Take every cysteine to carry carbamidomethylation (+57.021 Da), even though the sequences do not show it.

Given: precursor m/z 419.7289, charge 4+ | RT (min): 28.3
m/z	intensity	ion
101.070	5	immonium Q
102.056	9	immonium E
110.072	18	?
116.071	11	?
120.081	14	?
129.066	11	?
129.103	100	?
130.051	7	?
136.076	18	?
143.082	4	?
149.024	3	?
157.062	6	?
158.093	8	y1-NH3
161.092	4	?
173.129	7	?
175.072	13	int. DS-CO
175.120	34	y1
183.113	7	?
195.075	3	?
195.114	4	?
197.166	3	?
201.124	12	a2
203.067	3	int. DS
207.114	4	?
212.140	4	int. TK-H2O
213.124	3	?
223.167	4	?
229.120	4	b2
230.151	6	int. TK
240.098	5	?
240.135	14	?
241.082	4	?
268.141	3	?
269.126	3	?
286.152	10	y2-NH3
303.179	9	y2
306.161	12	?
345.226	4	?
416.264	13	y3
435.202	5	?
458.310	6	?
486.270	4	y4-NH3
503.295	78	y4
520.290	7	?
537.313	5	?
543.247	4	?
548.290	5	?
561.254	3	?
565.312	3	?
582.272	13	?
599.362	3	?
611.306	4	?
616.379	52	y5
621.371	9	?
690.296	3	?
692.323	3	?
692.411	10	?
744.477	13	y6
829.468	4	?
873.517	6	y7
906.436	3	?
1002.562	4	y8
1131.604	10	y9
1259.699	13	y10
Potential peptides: {"LDSTKEEEKLSLQR": "99%"}
Theoretical neutral mass: 1674.8788 Da
Explained intensity: 46%
Bonds covered: 11 of 13
From protein: OmpA-like domain-containing protein (HMPREF9195_00102, A0AA87TFZ3)
Protein positions: 108-121
Order taken from the database: L1-D2, S3-T4
Apparently also in the isolation window: KIEGHAYLGIR [z=3] - 345.23 y3 | 458.31 y4 | 565.31 b5 | 621.37 y5 | 692.41 y6 | 829.47 y7

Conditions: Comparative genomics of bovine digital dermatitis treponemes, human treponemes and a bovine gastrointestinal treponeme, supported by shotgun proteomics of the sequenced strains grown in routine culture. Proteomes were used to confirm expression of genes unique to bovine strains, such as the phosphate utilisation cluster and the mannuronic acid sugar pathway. Proteins were subjected to digestion with trypsin. Data were collected on Q Exactive.